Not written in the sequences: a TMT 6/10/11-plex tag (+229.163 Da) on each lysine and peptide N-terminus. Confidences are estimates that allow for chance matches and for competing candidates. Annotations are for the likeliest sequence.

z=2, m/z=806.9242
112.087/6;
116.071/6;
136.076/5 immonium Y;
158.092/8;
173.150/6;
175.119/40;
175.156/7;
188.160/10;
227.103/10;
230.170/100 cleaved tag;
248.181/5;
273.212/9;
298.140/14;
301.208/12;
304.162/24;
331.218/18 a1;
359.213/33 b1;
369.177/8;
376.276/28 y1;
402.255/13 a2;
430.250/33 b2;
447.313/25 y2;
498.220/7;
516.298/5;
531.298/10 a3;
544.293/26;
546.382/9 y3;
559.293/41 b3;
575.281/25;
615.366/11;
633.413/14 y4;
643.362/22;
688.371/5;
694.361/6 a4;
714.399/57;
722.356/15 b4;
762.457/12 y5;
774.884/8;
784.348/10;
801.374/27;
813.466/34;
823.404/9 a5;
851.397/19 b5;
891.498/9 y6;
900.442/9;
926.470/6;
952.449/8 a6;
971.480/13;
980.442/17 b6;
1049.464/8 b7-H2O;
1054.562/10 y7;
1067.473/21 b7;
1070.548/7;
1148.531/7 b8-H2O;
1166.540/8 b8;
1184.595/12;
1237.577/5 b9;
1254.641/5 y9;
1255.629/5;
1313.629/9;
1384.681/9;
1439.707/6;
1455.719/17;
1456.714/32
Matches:
1. EAEYEESVAK (good, 90%)
Mods: only the fixed ones
Molecular formula: C65[13C]8H115N13[15N]2O25
Monoisotopic mass: 1611.8398 Da
Error: -3.7 ppm
Share of listed intensity explained: 48%
Backbone bonds with an ion: 9 of 9
Neutral mass: 1611.834 Da
Stretches of unproven order: none

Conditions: The sample under study is from Homo sapiens. Recorded for this sample: strain: HUDEP2; material: cells; mixed conditions: wild type and HBB knockout. Proteolysis was carried out with trypsin. Peptides were fragmented with HCD and the spectra were recorded on LTQ Orbitrap.